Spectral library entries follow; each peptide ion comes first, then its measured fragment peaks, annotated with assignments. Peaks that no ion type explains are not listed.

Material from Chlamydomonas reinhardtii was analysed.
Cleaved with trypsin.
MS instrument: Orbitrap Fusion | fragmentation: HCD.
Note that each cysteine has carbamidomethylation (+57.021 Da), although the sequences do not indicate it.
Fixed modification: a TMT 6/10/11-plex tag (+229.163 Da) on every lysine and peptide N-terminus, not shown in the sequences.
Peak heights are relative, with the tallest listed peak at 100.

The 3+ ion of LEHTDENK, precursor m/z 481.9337
110.07 -> 44 (imm. H)
230.17 -> 100 (intact tag)
305.18 -> 21 (b3^2)
315.26 -> 12 (a1)
343.25 -> 25 (b1)
355.71 -> 10 (b4^2)
376.28 -> 56 (y1)
413.22 -> 12 (b5^2)
472.30 -> 54 (b2)
475.93 -> 28 (precursor-H2O^3)
490.32 -> 43 (y2)
609.35 -> 14 (b3)
619.37 -> 10 (y3)
734.39 -> 29 (y4)
Est. probability: 99%

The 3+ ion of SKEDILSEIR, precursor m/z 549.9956
158.09 -> 3 (y1-NH3)
175.12 -> 22 (y1)
230.17 -> 9 (intact tag)
271.18 -> 5 (y2-NH3)
288.20 -> 69 (y2)
317.20 -> 2 (b1)
337.73 -> 2 (b2^2)
402.26 -> 5 (b3^2)
459.77 -> 61 (b4^2)
504.28 -> 3 (y4)
516.31 -> 17 (b5^2)
543.99 -> 12 (precursor-H2O^3)
572.85 -> 21 (b6^2)
607.37 -> 11 (b7-H2O^2)
616.37 -> 22 (b7^2)
666.39 -> 6 (y9^2)
671.89 -> 21 (b8-H2O^2)
680.89 -> 100 (b8^2)
730.45 -> 27 (y6)
737.43 -> 12 (b9^2)
845.47 -> 4 (y7)
974.52 -> 2 (y8)
Est. probability: 99%